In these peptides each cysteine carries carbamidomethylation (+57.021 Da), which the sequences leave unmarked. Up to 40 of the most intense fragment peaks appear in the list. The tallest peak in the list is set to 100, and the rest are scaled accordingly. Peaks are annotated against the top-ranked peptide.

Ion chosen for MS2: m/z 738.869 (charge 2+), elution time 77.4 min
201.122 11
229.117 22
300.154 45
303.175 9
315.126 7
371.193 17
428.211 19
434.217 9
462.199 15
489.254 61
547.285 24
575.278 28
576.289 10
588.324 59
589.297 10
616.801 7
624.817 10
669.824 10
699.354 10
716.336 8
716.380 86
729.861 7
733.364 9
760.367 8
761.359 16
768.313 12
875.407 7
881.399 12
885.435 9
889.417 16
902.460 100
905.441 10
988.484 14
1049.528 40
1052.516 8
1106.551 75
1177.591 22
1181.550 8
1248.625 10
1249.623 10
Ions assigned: y2 +QR at 303.175 | y3 +W at 489.254 | y4 +V at 588.324 | y5 +Q at 716.380 | y6 +W at 902.460 | y7 +F at 1049.528 | y8 +G at 1106.551 | y9 +A at 1177.591 | y9^2+ at 589.297 | y10 +A at 1248.625 | y10^2+ at 624.817 | b2 +LD at 229.117 | b3 +A at 300.154 | b4 +A at 371.193 | b5 +G at 428.211 | b6 +F at 575.278 | b7 +W at 761.359 | b8 +Q at 889.417 | b9 +V at 988.484 | y5-NH3 at 699.354 | y6-NH3 at 885.435 | a2 at 201.122 | a6 at 547.285 | a7 at 733.364 | prec-H2O^2+ at 729.861 | y10 isotope at 1249.623
Match: LDAAGFWQVWQR (confidence 0.99)
Mods: none | Molecular formula: C70H97N19O17 | Theoretical neutral mass: 1475.7310 Da | Cleavages seen: 9 of 11 | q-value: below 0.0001 | Protein match: Secretagogin (SCGN, O76038) | Taxon: Homo sapiens | Order not fixed by the main ion series: L1-D2, Q11-R12

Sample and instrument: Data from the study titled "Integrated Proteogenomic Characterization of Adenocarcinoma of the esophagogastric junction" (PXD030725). Organism of origin: Homo sapiens. Sample details: material: esophagogastric junction tissue. Proteolysis was carried out with trypsin. Recorded on autoflex.